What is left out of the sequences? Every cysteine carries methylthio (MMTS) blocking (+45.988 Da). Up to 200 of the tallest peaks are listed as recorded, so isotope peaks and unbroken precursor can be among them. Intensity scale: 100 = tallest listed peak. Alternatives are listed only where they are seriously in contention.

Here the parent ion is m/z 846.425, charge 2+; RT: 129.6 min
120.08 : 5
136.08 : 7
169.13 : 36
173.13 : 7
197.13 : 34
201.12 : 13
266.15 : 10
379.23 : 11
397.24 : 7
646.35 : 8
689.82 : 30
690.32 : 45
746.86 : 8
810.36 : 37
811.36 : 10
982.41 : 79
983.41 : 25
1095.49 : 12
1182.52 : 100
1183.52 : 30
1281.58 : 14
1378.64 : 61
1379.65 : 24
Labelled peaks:
m/z 810.36: y7
m/z 982.41: y9
m/z 1095.49: y10
m/z 1182.52: y11
m/z 1281.58: y12
m/z 1378.64: y13
m/z 689.82: y13^2
m/z 201.12: b2
m/z 173.13: a2
m/z 169.13: internal PV-28
m/z 197.13: internal PV
m/z 397.24: internal SLPV
m/z 690.32: y13^2+i
m/z 811.36: y7+i
m/z 983.41: y9+i
m/z 1183.52: y11+i
m/z 1379.65: y13+i
Peptide matches:
#1 LSLPVSLGDQASISCR | probable
Modifications: only the fixed ones
Chemical formula: C70H122N20O24S2
Calculated mass: 1690.8382 Da
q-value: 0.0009
Termini: one end was not made by the enzyme
Order taken from the database: L1-S2, G8-D9, Q10-R16

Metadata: The sample is from Homo sapiens. The study identifies PHF3 as a reader of the phosphorylated RNA polymerase II C-terminal domain and a regulator of transcription and mRNA stability. This dataset maps the PHF3 interactome: FLAG-tagged PHF3 was transiently expressed in HEK293T cells and immunoprecipitated with anti-FLAG beads, with empty-vector immunoprecipitations as controls, across several independent experiments. Conditions of this sample: strain: HEK293T; material: cells (anti-FLAG immunoprecipitate); time: 48 h after transfection; extract: glycine eluate, trypsin digest. Protease: trypsin. Fragmentation was carried out by HCD, with Q Exactive as the instrument.